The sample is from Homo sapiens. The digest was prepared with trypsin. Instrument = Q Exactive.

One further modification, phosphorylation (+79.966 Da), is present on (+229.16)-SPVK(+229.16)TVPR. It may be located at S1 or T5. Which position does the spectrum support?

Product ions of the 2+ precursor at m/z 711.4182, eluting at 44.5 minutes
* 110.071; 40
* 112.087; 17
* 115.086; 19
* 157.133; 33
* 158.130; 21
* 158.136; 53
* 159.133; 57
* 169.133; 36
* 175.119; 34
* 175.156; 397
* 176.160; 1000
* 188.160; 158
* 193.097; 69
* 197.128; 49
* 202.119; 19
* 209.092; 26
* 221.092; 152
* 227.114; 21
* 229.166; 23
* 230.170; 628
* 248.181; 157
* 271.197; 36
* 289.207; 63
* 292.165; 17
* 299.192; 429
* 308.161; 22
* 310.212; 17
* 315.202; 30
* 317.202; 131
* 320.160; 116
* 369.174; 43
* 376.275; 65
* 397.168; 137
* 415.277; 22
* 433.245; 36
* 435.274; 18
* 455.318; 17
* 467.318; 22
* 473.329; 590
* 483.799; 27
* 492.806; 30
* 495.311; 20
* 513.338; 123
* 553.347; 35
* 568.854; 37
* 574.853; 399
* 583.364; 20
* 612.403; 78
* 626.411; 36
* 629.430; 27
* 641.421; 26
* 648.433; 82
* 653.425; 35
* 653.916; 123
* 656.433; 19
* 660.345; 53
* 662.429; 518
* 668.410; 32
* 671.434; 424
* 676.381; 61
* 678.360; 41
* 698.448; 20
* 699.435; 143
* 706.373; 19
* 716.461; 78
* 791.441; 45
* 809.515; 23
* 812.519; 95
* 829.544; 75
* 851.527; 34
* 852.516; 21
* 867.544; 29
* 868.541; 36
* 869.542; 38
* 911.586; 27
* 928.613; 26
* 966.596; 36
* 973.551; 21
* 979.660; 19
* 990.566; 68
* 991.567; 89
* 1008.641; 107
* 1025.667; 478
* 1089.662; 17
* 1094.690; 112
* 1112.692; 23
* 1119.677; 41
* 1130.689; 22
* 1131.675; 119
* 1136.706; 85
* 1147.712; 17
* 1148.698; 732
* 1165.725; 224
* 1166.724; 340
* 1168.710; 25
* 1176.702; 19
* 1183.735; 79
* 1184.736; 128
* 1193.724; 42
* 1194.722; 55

Modification site S1, peptide (+229.16)-S(+79.97)PVK(+229.16)TVPR. b1 at 397.168, y7 2+ at 513.338 and y7 at 1025.667 can be matched with the modification on S1, but not with it on T5.

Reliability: fairly high
Peaks accounted for:
  112.087 R-NH3 immonium
  175.119 y1
  230.170 tag ion
  369.174 a1
  397.168 b1
  415.277 y5 2+
  495.311 b3-H3PO4
  513.338 y7 2+
  662.429 precursor-H3PO4 2+
  812.519 y5-NH3
  829.544 y5
  911.586 y6-NH3
  928.613 y6
  1008.641 y7-NH3
  1025.667 y7